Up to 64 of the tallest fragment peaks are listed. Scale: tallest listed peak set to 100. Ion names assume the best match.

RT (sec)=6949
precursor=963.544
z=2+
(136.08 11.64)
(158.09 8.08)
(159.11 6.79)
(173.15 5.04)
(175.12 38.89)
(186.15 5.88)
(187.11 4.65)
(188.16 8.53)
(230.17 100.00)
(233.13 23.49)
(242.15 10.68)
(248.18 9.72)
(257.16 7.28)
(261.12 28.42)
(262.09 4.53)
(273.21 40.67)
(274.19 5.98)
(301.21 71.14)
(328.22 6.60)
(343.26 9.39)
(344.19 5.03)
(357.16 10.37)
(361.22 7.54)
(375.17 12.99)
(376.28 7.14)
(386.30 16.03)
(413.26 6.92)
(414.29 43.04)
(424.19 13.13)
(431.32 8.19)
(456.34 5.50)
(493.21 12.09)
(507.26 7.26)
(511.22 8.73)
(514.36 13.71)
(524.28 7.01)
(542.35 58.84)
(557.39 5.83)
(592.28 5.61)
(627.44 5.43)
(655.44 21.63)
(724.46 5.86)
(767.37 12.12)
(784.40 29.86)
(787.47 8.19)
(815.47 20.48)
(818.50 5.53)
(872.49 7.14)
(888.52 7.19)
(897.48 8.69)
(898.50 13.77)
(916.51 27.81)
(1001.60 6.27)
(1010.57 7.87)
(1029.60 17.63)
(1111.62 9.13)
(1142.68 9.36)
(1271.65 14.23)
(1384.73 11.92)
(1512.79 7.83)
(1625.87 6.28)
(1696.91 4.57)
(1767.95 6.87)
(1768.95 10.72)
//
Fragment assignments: 136.08 = imm(Y); 158.09 = y1-NH3; 159.11 = int. SV-CO; 175.12 = y1; 187.11 = int. SV; 230.17 = cleaved tag; 233.13 = int. PY-CO; 242.15 = int. LQ; 257.16 = y2-NH3; 261.12 = int. PY; 262.09 = int. C[+57.0215]T; 273.21 = a1; 274.19 = y2; 301.21 = b1; 328.22 = int. TLL; 344.19 = y3-NH3; 357.16 = int. LC[+57.0215]T-H2O; 361.22 = y3; 375.17 = int. LC[+57.0215]T; 386.30 = a2; 414.29 = b2; 424.19 = int. PYY; 507.26 = y4-NH3; 511.22 = int. PYYS; 514.36 = a3; 524.28 = y4; 542.35 = b3; 627.44 = a4; 655.44 = b4; 767.37 = y6-NH3; 784.40 = y6; 787.47 = a5; 815.47 = b5; 888.52 = a6; 897.48 = y7; 898.50 = b6-H2O; 916.51 = b6; 1001.60 = a7; 1010.57 = y8; 1029.60 = b7; 1111.62 = y9; 1142.68 = b8; 1271.65 = y10; 1384.73 = y11; 1512.79 = y12; 1625.87 = y13
Best hit: [+229.1629]-ALQLC[+57.0215]TLLPYYSVR - high
Elemental formula: C86[13C]4H145N20[15N]O23S
Theoretical neutral mass: 1925.0647 Da
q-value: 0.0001
Neutral mass: 1925.073 Da
Order taken from the database: P9-Y10

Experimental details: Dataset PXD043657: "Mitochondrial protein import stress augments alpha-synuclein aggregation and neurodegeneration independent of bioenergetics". Sample: Mus musculus. Mouse model of Parkinson disease expressing A53T alpha-synuclein was compared with the same model carrying a mild mitochondrial protein import clogger (Ant1 mutant). Detergent-insoluble fractions of spinal cord were analysed by TMT proteomics to find co-aggregating mitochondrial proteins. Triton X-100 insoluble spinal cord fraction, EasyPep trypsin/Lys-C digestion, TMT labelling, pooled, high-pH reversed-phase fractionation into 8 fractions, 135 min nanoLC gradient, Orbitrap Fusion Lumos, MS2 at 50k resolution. Conditions of this sample: material: spinal cord, Triton X-100 insoluble fraction; extract: 0.5% Triton X-100 insoluble fraction. Proteins were cut into peptides with trypsin. For these measurements the instrument was Orbitrap Fusion Lumos.